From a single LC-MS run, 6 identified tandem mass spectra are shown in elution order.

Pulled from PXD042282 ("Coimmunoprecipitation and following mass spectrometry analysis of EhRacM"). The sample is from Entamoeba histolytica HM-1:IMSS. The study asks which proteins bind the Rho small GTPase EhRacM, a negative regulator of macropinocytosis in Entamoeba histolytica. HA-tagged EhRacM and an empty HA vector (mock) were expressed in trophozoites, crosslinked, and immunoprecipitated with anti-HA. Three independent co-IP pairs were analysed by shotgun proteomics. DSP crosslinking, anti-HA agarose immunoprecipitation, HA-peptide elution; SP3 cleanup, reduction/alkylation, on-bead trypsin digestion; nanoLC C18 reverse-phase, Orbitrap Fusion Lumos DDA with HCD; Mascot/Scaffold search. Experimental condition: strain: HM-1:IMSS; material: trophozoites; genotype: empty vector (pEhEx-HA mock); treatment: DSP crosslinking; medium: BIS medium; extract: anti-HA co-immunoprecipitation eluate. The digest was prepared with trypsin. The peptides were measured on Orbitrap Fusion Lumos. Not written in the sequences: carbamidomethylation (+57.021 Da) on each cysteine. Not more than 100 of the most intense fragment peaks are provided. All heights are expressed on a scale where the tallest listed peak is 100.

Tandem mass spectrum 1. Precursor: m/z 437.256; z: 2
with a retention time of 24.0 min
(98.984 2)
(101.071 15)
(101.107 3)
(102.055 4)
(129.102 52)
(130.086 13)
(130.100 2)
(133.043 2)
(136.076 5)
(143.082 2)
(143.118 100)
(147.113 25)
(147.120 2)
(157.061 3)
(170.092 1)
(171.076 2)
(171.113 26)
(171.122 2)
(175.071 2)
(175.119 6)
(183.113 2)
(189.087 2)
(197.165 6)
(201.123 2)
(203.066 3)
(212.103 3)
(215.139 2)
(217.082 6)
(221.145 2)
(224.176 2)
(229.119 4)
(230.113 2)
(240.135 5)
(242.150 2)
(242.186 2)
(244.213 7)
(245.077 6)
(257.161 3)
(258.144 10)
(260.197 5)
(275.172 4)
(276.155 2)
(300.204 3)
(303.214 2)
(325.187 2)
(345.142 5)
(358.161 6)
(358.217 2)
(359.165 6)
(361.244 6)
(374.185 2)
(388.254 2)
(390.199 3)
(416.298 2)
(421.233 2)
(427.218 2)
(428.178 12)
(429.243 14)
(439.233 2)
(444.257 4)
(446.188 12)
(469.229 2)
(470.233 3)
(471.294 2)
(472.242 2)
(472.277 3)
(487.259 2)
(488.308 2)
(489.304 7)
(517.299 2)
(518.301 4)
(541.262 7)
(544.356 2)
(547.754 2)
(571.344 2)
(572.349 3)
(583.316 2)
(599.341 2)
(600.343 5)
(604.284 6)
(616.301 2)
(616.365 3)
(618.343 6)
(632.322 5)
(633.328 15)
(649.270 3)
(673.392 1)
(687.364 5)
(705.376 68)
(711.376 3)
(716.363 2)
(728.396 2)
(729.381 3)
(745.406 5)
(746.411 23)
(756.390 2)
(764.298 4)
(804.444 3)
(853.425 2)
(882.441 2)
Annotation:
147.113,y1 +K
275.172,y2 +Q
388.254,y3 +L
517.299,y4 +E
632.322,y5 +D
745.406,y6 +L
242.186,b2 +KL
599.341,b5 +DEL
129.102,y1-H2O
130.086,y1-NH3
257.161,y2-H2O
258.144,y2-NH3
224.176,b2-H2O
469.229,b4-NH3
101.107,a1
571.344,a5
101.071,imm. Q
102.055,imm. E
Peptide: KLDELQK, strong

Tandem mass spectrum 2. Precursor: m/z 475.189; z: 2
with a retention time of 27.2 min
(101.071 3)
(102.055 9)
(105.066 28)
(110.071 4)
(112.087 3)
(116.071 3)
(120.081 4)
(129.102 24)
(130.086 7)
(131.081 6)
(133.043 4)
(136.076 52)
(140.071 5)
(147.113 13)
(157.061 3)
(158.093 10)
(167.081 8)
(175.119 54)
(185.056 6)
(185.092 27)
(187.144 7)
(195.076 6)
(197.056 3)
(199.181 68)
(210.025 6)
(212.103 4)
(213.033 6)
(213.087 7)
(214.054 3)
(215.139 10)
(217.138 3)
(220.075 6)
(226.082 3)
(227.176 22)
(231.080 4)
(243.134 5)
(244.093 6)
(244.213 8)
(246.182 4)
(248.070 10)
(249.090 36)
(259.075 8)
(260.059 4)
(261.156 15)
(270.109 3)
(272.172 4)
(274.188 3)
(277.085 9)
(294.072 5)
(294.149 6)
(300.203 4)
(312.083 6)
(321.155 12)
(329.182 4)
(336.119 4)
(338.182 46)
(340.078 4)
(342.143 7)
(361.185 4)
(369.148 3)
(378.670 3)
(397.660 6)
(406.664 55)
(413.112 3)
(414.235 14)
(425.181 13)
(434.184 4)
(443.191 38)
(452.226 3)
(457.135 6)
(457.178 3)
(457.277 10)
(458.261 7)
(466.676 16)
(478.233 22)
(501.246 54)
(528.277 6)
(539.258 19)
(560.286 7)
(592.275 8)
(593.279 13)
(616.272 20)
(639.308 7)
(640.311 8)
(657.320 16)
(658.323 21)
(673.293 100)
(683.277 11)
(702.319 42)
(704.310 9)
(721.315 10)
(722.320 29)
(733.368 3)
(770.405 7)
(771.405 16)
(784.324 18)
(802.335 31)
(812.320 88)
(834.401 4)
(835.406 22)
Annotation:
175.119,y1 +R
338.182,y2 +Y
501.246,y3 +Y
616.272,y4 +D
673.293,y5 +G
802.335,y6 +E
277.085,b2 +M(ox)E
158.093,y1-NH3
321.155,y2-NH3
784.324,y6-H2O
213.087,b2-CH4SO
259.075,b2-H2O
270.109,b3-CH4SO
249.090,a2
443.191,precursor-CH4SO²⁺
466.676,precursor-NH3²⁺
336.119,internal-GDY
102.055,imm. E
112.087,imm. R-NH3
136.076,imm. Y
Peptide: M(ox)EGDYYR, very strong
Another precursor seems to contribute: ILENPSM(ox)K (2+, m/z 474.25): y1 147.113, b2 227.176, y2 294.149, y4 478.233, y5 592.275, y6 721.315, y7 834.401

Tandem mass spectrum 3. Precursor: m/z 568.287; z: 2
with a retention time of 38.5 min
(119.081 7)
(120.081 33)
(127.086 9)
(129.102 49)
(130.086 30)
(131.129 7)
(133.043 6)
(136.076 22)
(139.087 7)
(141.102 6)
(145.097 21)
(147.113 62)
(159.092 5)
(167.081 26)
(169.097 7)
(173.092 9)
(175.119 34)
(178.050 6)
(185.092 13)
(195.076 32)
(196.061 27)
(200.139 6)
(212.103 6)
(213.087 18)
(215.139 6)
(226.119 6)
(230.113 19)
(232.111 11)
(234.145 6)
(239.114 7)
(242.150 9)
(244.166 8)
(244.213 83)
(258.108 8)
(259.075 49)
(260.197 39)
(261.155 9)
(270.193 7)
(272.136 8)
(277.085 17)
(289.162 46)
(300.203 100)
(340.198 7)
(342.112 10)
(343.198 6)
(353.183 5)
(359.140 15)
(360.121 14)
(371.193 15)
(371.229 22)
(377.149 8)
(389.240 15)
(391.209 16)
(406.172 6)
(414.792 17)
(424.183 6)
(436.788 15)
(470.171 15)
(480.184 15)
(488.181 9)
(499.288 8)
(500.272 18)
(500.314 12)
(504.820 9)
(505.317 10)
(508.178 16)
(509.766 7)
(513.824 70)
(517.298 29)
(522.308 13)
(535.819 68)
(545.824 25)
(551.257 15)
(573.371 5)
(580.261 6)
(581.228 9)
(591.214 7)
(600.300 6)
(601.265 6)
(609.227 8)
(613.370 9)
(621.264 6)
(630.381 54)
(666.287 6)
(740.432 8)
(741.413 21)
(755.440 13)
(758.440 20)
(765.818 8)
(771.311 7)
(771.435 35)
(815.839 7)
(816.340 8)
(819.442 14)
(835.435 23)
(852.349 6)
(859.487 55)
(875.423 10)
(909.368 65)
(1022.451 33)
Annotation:
147.113,y1 +K
260.197,y2 +L
389.240,y3 +E
517.298,y4 +Q
630.381,y5 +L
758.440,y6 +Q
859.487,y7 +T
277.085,b2 +EM(ox)
129.102,y1-H2O
130.086,y1-NH3
371.229,y3-H2O
499.288,y4-H2O
500.272,y4-NH3
740.432,y6-H2O
741.413,y6-NH3
213.087,b2-CH4SO
259.075,b2-H2O
360.121,b3-H2O
488.181,b4-H2O
601.265,b5-H2O
343.198,internal-TQL
353.183,internal-LQE-H2O
359.140,internal-M(ox)TQ-H2O
371.193,internal-LQE
377.149,internal-M(ox)TQ
Peptide: EM(ox)TQLQELK, very strong

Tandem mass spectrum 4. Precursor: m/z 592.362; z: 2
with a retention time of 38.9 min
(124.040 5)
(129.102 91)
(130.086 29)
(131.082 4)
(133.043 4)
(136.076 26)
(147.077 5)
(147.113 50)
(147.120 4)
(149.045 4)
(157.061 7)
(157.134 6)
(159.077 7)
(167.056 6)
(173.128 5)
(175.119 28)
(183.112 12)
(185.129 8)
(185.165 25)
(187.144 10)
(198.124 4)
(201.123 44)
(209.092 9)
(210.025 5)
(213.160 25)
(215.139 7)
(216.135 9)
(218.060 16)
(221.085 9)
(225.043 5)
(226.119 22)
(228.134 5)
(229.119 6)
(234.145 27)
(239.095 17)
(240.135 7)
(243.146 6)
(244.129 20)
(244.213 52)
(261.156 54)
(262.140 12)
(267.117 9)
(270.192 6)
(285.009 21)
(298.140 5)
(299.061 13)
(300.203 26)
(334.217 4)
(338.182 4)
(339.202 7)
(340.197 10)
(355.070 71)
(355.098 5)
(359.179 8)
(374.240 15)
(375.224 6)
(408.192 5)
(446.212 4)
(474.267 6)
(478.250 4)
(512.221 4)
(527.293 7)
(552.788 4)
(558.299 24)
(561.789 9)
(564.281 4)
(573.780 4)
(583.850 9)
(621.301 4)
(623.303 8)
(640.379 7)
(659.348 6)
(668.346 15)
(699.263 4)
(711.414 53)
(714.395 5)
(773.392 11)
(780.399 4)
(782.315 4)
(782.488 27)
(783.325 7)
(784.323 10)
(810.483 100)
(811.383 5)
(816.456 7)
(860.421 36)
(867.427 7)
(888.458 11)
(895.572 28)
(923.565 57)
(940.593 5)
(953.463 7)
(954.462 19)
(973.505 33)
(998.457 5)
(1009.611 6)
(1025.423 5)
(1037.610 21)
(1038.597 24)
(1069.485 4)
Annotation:
147.113,y1 +K
261.156,y2 +N
374.240,y3 +I
270.192,b2 +IR
527.293,b4 +QE
640.379,b5 +L
711.414,b6 +A
810.483,b7 +V
923.565,b8 +I
1037.610,b9 +N
129.102,y1-H2O
130.086,y1-NH3
243.146,y2-H2O
244.129,y2-NH3
782.488,a7
895.572,a8
1009.611,a9
583.850,precursor-NH3²⁺
Peptide: IRQELAVINK, very strong
Another precursor seems to contribute: VLLSNTPTNAR (2+, m/z 593.33): y1 175.119, b2 213.160, y5 558.299, y6 659.348, y7 773.392, y8 860.421, y9 973.505

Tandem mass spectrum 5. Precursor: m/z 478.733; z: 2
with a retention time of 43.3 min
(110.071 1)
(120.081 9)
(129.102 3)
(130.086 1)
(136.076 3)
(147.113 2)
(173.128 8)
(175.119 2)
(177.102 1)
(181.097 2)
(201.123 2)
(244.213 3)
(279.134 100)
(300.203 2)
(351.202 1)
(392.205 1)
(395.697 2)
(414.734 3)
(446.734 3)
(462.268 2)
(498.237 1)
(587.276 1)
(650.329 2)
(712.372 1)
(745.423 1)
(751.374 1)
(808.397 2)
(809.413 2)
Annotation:
147.113,y1 +K
351.202,y3 +GF
498.237,y4 +M(ox)
712.372,y6 +TI
129.102,y1-H2O
130.086,y1-NH3
745.423,y7-CH4SO
181.097,b2-CH4SO
446.734,precursor-CH4SO²⁺
120.081,imm. F
Peptide: M(ox)PTIM(ox)GFK, strong

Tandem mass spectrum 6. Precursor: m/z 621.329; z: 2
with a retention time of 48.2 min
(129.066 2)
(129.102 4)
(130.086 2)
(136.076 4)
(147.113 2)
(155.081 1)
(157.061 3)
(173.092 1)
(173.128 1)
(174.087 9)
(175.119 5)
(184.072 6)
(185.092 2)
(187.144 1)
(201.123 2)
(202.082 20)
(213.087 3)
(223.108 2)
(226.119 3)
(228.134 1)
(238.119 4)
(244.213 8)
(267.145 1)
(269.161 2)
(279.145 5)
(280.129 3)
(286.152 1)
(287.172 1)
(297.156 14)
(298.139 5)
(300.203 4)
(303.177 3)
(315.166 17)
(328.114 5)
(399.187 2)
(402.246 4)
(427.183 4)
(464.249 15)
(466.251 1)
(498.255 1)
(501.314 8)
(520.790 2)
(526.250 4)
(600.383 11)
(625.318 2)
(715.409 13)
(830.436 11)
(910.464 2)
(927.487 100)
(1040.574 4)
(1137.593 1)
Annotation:
175.119,y1 +R
303.177,y2 +Q
402.246,y3 +V
501.314,y4 +V
600.383,y5 +V
715.409,y6 +D
830.436,y7 +D
927.487,y8 +P
464.249,y8²⁺
1040.574,y9 +L
520.790,y9²⁺
202.082,b2 +NS
315.166,b3 +L
286.152,y2-NH3
910.464,y8-NH3
184.072,b2-H2O
297.156,b3-H2O
298.139,b3-NH3
174.087,a2
287.172,a3
173.128,internal-SL-CO
185.092,internal-PD-CO
201.123,internal-SL
213.087,internal-PD
228.134,internal-VQ
328.114,internal-PDD
427.183,internal-PDDV
526.250,internal-PDDVV
625.318,internal-PDDVVV
Peptide: NSLPDDVVVQR, very strong